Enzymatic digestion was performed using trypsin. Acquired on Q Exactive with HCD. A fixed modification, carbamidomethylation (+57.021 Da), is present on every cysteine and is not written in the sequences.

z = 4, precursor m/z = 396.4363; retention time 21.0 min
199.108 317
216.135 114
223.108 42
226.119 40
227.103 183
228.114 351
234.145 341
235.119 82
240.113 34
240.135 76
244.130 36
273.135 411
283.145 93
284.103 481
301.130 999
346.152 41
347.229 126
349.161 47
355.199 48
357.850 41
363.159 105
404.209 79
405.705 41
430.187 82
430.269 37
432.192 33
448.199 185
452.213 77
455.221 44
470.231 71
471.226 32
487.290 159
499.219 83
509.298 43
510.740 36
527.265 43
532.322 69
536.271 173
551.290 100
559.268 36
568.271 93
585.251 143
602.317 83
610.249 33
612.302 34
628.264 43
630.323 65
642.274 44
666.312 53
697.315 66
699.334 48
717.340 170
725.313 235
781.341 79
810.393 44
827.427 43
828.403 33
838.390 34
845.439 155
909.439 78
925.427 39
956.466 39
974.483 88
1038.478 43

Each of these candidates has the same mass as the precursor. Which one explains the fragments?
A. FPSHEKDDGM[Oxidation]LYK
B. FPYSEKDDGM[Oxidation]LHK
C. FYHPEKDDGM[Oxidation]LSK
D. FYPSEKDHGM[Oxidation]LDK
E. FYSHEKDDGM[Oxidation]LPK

Answer: C, FYHPEKDDGM[Oxidation]LSK.

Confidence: 0.99
Explained peaks: y2-H2O = 216.135 | y2 = 234.145 | a2 = 283.145 | y3 = 347.229 | int(PEK) = 355.199 | b3-H2O = 430.187 | y4-CH4SO = 430.269 | b3 = 448.199 | y8²⁺ = 455.221 | y5-CH4SO = 487.290 | y9-H2O²⁺ = 510.740 | y10-CH4SO²⁺ = 536.271 | y5 = 551.290 | y10-H2O²⁺ = 559.268 | y10²⁺ = 568.271 | int(PEKDD) = 585.251 | y6-CH4SO = 602.317 | int(PEKDDG) = 642.274 | y6 = 666.312 | y7-CH4SO = 717.340 | y7 = 781.341 | y8-CH4SO = 845.439 | y8 = 909.439 | y9-CH4SO = 974.483 | y9 = 1038.478